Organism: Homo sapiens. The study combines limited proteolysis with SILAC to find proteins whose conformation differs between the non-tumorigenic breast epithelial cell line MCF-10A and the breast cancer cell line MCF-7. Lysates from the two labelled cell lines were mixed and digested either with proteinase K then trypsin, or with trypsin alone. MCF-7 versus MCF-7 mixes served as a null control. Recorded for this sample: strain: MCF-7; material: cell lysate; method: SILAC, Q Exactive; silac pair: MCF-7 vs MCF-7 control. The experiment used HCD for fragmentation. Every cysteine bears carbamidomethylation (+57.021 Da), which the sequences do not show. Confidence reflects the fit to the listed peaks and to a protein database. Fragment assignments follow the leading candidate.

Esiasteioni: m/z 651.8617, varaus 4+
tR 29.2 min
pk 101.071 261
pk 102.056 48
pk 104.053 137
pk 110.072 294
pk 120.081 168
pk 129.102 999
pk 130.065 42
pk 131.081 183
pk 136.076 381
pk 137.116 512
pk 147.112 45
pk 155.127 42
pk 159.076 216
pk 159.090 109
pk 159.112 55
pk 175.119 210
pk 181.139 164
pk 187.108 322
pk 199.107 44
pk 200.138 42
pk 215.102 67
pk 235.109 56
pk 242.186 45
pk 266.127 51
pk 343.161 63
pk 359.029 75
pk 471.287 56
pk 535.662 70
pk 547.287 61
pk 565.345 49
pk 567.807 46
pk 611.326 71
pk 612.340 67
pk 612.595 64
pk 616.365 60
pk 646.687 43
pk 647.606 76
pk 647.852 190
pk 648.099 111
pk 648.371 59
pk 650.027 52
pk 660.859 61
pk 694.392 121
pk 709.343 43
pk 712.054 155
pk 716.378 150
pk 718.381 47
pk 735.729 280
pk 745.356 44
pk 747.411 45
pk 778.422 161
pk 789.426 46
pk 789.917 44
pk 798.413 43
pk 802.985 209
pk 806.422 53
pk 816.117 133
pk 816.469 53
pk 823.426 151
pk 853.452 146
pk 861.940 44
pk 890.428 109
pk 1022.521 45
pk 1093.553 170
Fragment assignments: 136.08: imm Y | 735.73: y19 3+ | 101.07: imm Q | 159.08: b2 | 175.12: y1 | 647.85: p-NH3 4+ isotope | 131.08: a2 | 1093.55: y9 | 778.42: y20 3+ | 712.05: y18 3+ | 823.43: y6 | 716.38: y12-NH3 2+ | 853.45: y14 2+ | 816.12: y21 3+ | 694.39: y5 | 648.10: p-NH3 4+ 2nd isotope | 159.09: imm W | 647.61: p-NH3 4+ | 611.33: y10 2+ | 612.34: y21 4+ | 612.60: y21 4+ isotope | 547.29: y9 2+ | 471.29: b5 | 650.03: y17 3+ | 565.35: y4 | 102.06: imm E | 789.43: y13 2+ | 1022.52: y8
Match: SALKAWGGKKENLKAAQEEYVKR, probability 99%
Chemical formula: C116H190N34O34; Monoisotopic mass: 2603.4184 Da; Precursor error: -0.3 ppm; Bond coverage: 14 of 22; Neutral mass: 2603.418 Da; Residues the ladder does not order: S1-A2, G7-K9, E11-L13, A16-Q17, Y20-K22